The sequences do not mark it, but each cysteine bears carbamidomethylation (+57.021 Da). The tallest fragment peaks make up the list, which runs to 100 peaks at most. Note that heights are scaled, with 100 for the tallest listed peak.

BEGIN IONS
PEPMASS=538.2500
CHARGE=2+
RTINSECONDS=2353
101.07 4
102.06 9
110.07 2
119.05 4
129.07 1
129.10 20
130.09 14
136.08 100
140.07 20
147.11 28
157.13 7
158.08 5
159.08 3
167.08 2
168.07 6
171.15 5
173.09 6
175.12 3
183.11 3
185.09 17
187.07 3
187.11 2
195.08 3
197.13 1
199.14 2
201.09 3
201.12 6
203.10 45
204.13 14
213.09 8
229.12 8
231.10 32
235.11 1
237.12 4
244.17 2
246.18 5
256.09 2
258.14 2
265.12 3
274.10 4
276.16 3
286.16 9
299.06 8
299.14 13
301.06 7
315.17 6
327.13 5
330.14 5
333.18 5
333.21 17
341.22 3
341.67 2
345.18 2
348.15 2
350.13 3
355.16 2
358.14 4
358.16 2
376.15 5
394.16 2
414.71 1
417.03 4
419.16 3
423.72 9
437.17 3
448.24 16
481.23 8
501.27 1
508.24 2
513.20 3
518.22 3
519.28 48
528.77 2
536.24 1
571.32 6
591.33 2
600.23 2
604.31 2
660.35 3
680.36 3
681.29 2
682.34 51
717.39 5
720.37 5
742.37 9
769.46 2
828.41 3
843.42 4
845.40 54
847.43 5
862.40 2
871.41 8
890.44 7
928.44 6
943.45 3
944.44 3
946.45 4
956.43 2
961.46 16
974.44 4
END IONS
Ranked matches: {"[Acetyl]-STYYADSVK": "secure"}
Theoretical neutral mass: 1074.4870 Da
Backbone bonds with an ion: 8 of 8
Precursor neutral mass: 1074.485 Da
Stretches of unproven order: none
Ion assignments:
102.06: a(1)+
129.10: y(1)-H2O+
130.09: y(1)-NH3+
136.08: Y immonium
147.11: y(1)+
159.08: int(AD-CO)
187.07: int(AD)
187.11: int(SV)
203.10: a(2)+
213.09: b(2)-H2O+
231.10: b(2)+
235.11: int(YA)
237.12: int(TY-CO)
246.18: y(2)+
256.09: int(ADS-H2O)
265.12: int(TY)
274.10: int(ADS)
299.14: int(YY-CO)
327.13: int(YY)
333.21: y(3)+
341.67: y(6)++
350.13: int(YAD)
376.15: b(3)-H2O+
394.16: b(3)+
437.17: int(YADS)
448.24: y(4)+
501.27: y(5)-H2O+
513.20: int(YYAD)
519.28: y(5)+
682.34: y(6)+
845.40: y(7)+
928.44: y(8)-H2O+
946.45: y(8)+

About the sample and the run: Source species: Homo sapiens. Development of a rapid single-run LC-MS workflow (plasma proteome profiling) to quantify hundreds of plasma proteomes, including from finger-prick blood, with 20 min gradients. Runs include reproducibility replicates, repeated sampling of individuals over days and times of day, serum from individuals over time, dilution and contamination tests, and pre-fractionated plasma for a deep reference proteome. Dissociation method: HCD.